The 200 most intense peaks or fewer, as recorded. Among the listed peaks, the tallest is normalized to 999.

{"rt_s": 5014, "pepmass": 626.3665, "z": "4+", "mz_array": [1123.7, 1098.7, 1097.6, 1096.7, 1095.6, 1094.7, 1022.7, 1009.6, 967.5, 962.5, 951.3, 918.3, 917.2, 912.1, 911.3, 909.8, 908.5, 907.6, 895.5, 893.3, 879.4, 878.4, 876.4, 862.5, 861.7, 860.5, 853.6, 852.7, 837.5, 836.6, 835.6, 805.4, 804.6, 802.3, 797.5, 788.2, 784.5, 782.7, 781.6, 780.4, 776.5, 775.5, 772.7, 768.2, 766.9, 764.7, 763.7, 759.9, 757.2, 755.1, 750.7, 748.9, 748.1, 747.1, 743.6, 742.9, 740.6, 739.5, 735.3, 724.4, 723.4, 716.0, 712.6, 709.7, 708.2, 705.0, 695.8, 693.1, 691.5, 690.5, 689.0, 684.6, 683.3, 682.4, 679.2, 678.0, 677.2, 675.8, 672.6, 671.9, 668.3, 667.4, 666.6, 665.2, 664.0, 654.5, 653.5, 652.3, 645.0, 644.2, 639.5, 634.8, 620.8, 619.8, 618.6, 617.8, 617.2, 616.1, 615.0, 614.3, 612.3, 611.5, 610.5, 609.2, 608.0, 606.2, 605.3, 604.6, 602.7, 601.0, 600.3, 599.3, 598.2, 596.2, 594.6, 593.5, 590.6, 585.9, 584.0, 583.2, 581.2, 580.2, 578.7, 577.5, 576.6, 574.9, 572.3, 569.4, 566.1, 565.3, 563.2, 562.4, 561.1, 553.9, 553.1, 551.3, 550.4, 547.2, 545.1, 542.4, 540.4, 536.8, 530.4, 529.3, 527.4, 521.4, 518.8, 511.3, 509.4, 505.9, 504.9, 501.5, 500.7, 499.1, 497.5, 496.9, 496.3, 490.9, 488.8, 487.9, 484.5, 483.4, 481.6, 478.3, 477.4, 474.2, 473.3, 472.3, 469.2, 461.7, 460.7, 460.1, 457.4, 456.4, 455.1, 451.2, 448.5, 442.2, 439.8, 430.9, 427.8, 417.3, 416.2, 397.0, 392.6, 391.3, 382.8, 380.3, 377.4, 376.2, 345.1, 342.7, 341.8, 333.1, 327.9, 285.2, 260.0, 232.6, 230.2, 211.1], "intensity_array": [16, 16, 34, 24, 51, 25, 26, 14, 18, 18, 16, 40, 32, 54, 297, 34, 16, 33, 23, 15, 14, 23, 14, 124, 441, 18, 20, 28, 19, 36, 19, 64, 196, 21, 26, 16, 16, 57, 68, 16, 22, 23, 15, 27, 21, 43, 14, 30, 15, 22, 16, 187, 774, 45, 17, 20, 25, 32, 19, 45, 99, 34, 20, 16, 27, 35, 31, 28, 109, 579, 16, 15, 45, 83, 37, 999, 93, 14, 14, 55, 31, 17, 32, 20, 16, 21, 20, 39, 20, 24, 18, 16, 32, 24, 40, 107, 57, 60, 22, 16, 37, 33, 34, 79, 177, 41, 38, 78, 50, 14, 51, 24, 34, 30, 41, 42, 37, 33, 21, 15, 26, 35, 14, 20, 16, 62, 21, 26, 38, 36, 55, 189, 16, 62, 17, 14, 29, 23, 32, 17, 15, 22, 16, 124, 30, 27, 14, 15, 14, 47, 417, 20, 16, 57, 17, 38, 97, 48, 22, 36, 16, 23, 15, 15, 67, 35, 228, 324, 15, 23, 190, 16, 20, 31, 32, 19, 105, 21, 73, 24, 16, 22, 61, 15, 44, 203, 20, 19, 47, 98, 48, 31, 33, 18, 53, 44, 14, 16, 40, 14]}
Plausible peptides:
1. NK[+229.1629]PIVNIDPQTAELNHLK[+229.1629] [99%]
Modified residues: a TMT 6/10/11-plex tag on K2 and a TMT 6/10/11-plex tag on K18; Theoretical neutral mass: 2501.4372 Da; Precursor error: -0.1 ppm; Matched intensity: 47%; Bonds covered: 7 of 17; Protein match: Chromosome-associated kinesin KIF4A (KIF4A, O95239); Location: 338-355
Assigned peaks: y(1) 376.2 | y(10) 2+ 690.5 | y(10) 3+ 460.7 | y(11) 2+ 748.1 | y(12) 2+ 804.6 | y(13) 2+ 861.7 | y(14) 2+ 911.3 | y(14) 3+ 608.0 | y(16) 3+ 678.0 | b(2) 472.3 | b(4) 682.4 | b(5) 781.6 | b(5) 2+ 391.3 | b(6) 895.5 | b(6) 2+ 448.5 | b(7) 2+ 504.9 | b(8) 2+ 562.4 | y(4)-NH3 723.4 | b(4) isotope 683.3 | y(4)-NH3 isotope 724.4

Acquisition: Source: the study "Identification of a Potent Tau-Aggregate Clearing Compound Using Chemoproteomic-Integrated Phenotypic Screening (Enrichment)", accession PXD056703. The specimen is from Homo sapiens. Digestion was done with trypsin. These are CID spectra acquired on Orbitrap Fusion Lumos. Fragments were measured at unit resolution, so match them within 0.5 m/z.